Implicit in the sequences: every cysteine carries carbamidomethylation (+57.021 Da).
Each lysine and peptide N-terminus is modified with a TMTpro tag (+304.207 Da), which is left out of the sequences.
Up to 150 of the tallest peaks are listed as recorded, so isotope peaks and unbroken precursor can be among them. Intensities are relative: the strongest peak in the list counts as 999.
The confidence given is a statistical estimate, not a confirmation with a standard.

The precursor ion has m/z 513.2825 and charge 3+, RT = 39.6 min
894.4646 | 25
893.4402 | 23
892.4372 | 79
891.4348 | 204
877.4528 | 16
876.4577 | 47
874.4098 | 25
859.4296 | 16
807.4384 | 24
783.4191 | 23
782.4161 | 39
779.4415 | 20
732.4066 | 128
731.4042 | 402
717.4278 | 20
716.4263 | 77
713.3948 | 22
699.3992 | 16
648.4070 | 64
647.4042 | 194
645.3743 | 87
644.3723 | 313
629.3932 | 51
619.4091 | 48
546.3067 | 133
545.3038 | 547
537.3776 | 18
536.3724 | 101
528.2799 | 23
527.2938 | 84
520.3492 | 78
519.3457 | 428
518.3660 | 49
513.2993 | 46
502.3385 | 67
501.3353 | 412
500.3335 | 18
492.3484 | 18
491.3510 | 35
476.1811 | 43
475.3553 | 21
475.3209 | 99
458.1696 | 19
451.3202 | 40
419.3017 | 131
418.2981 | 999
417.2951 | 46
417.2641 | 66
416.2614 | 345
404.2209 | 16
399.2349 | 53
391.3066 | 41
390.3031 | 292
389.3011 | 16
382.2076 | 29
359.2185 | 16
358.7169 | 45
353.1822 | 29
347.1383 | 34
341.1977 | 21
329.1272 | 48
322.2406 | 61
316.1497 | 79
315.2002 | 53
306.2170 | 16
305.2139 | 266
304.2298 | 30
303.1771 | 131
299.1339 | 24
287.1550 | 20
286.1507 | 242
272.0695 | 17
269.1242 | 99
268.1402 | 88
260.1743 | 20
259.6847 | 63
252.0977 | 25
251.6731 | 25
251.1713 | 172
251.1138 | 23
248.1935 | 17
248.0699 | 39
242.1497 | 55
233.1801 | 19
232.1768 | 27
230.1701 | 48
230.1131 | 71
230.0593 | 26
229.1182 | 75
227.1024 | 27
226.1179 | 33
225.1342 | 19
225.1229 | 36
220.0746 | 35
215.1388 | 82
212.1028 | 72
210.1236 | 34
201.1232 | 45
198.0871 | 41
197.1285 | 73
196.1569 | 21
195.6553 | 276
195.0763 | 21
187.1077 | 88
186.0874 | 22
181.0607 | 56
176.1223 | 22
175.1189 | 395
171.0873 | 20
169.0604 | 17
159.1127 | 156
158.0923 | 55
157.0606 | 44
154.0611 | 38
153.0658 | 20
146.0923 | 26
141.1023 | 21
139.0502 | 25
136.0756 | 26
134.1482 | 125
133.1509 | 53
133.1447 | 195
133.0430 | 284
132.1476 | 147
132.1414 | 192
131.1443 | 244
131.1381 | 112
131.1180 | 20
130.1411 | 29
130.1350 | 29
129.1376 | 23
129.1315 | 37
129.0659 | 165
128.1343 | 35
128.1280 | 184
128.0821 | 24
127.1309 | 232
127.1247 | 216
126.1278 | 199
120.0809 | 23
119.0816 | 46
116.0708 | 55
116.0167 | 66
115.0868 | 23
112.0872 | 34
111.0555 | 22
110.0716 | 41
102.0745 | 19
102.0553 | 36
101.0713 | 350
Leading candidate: ITQCSVEIQR
Probability correct: 99%
Mass error: +0.1 ppm
Matched intensity: 77%
Backbone bonds with an ion: 9 of 9
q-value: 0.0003
Source protein: Syntaxin-7 (STX7, O15400)
Location: 25-34
Protein's organism: Homo sapiens
Order not shown by the fragments: none
Ions assigned:
y1 175.1189
y2 303.1771
y3 416.2614
y4 545.3038
y5 644.3723
y6 731.4042
y7 891.4348
b1 418.2981
b2 519.3457
b3 647.4042
b4 807.4384
b5 894.4646
y1-NH3 158.0923
y2-NH3 286.1507
y3-NH3 399.2349
y4-H2O 527.2938
y4-NH3 528.2799
y6-H2O 713.3948
y7-NH3 874.4098
b2-H2O 501.3353
b3-H2O 629.3932
b5-H2O 876.4577
a1 390.3031
a2 491.3510
a3 619.4091
a4 779.4415
internal SV-CO 159.1127
internal SV 187.1077
internal VE-CO 201.1232
internal TQ-H2O 212.1028
internal CS-CO 220.0746
internal VE 229.1182
internal CS-H2O 230.0593
internal TQ 230.1131
internal IQ 242.1497
internal CS 248.0699
internal SVE 316.1497
internal CSV-H2O 329.1272
internal CSV 347.1383
internal CSVE 476.1811
Imm-Q 101.0713
Imm-E 102.0553
Imm-R-NH3 112.0872
Imm-C(cam) 133.0430
tag ion 305.2139
tag reporter 126.1278
tag reporter 127.1247
tag reporter 127.1309
tag reporter 128.1280
tag reporter 128.1343
tag reporter 129.1315
tag reporter 129.1376
tag reporter 130.1350
tag reporter 130.1411
tag reporter 131.1381
tag reporter 131.1443
tag reporter 132.1414
tag reporter 132.1476
tag reporter 133.1447
tag reporter 133.1509
tag reporter 134.1482
Imm-Q isotope 102.0745
y1 isotope 176.1223
y2-NH3 isotope 287.1550
tag ion isotope 306.2170
a1 isotope 391.3066
y3 isotope 417.2641
b1 isotope 419.3017
b2-H2O isotope 502.3385
b2 isotope 520.3492
y4 isotope 546.3067
y5 isotope 645.3743
b3 isotope 648.4070
y6 isotope 732.4066
y7 isotope 892.4372
y7 2nd isotope 893.4402

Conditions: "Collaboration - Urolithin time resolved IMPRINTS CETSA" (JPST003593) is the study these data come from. Source organism: Homo sapiens. The sample: strain: HEK293; material: cells; fraction: 8. Protease for the digest: trypsin. Recorded with HCD fragmentation (instrument: Q Exactive).